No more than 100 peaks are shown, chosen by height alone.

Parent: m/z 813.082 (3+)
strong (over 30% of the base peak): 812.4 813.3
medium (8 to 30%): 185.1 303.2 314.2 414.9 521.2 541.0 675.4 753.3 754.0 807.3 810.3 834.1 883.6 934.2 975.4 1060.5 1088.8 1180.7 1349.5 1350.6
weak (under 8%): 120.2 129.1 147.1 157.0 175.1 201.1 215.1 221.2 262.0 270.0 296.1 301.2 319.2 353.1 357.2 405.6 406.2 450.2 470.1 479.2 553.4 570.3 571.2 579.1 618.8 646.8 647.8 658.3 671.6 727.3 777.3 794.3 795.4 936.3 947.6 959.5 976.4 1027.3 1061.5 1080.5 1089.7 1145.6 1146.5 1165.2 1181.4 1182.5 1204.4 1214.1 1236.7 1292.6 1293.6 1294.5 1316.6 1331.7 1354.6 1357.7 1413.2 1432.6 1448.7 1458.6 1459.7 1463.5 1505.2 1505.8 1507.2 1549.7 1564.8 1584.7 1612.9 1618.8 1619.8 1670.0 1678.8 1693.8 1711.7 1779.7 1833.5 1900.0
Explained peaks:
mz,ion
147.1,y_1+
262.0,y_2+
319.2,y_3+
450.2,y_4+
521.2,y_5+
658.3,y_6+
1080.5,y_10+
541.0,y_10++
1292.6,y_12+
646.8,y_12++
1349.5,y_13+
675.4,y_13++
571.2,y_16+++
270.0,b_2+
727.3,b_7+
414.9,b_8++
975.4,b_9+
1145.6,b_11+
1357.7,b_13+
1458.6,b_14+
834.1,b_16++
1779.7,b_17+
959.5,b_18++
1060.5,b_20++
1088.8,b_21++
301.2,y_3-H2O+
1331.7,y_13-H2O+
1693.8,y_16-NH3+
810.3,b_8-H2O+
1900.0,b_18-NH3+
807.3,prec-H2O+++
120.2,imm(F)
976.4,b_9+ iso1
1146.5,b_11+ iso1
1293.6,y_12+ iso1
1350.6,y_13+ iso1
Leading candidate: RLAAESVTFIGPDTHAIHAMGDK - very strong, 99%
Intensity explained: 38% | Bonds covered: 15 of 22 | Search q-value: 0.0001 | Residues the ladder does not order: R1-L2, A3-V7, P12-D13, H15-A16

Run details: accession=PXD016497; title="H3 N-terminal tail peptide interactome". Taxonomy: Xenopus laevis. Conditions of this sample: material: egg extract; extract: biotinylated H3.3 N-terminal tail peptide pull-down, streptavidin beads. The protease here was trypsin. Fragmentation was carried out by HCD, with Orbitrap Fusion as the instrument. Fragment masses are of low resolution, good to about 0.5 m/z.